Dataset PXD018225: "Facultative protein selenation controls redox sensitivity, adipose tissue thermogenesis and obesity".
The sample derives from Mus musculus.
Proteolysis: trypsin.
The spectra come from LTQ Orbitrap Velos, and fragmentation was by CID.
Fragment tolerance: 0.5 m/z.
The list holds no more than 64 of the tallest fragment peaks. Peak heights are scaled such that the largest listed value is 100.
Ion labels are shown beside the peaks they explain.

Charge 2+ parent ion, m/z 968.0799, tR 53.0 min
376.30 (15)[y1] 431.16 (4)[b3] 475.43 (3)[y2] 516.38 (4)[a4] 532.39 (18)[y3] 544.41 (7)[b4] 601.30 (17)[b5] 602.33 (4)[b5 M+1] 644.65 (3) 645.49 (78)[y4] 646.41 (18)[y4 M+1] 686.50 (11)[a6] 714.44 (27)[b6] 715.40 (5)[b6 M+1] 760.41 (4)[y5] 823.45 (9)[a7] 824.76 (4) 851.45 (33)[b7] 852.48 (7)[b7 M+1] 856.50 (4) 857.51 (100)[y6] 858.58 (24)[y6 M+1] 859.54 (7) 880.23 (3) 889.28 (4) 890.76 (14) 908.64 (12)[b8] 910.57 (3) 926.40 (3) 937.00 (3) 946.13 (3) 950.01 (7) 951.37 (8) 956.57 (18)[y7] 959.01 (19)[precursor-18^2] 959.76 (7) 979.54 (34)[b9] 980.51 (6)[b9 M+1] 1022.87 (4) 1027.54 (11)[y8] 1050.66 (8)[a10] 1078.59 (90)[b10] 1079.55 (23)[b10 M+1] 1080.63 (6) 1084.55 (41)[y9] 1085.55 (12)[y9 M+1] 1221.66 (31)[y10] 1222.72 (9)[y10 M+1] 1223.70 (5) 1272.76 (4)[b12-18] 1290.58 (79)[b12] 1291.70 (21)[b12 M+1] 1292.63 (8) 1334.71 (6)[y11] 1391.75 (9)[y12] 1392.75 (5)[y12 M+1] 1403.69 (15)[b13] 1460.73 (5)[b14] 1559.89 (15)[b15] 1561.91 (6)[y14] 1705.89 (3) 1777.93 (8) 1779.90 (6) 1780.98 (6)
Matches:
1) [TMT6plex]-GSGLGLHGAVPDIGVK[TMT6plex] [firm]
Mods: a TMT 6/10/11-plex tag on the N-terminus and a TMT 6/10/11-plex tag on K16 | Formula: C81[13C]8H149N21[15N]2O24 | Calculated monoisotopic mass: 1934.1355 Da | Error: +5.0 ppm | Backbone bonds with an ion: 14 of 15 | Taxon: Mus musculus | Observed mass: 1934.145 Da